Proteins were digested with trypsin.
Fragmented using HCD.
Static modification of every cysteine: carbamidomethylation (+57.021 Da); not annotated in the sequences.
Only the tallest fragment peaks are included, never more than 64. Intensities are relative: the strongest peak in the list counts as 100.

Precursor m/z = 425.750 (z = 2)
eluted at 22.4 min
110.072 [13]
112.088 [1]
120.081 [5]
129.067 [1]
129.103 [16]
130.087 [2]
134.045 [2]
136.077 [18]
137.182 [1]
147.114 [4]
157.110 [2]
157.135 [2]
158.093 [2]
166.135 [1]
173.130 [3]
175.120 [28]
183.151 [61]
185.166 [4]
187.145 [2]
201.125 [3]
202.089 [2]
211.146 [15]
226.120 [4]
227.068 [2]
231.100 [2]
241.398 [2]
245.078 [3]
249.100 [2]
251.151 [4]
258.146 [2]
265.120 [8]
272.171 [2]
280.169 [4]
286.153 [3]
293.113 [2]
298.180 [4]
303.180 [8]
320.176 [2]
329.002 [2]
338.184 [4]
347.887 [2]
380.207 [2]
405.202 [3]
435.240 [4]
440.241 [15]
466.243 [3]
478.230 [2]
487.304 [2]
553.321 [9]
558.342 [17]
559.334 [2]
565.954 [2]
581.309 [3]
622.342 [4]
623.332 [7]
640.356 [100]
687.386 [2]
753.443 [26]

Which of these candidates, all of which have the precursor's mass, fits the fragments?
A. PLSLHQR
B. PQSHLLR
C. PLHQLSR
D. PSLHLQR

Answer A: PLSLHQR.

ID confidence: 99%
Peak identities:
  110.072 imm(H)
  112.088 imm(R-NH3)
  157.110 y1-H2O
  158.093 y1-NH3
  173.130 LS-CO internal
  175.120 y1
  183.151 a2
  201.125 LS internal
  211.146 b2
  251.151 LH internal
  280.169 b3-H2O
  286.153 y2-NH3
  298.180 b3
  303.180 y2
  320.176 SLH-H2O internal
  338.184 SLH internal
  440.241 y3
  466.243 SLHQ internal
  553.321 y4
  622.342 y5-H2O
  623.332 y5-NH3
  640.356 y5
  753.443 y6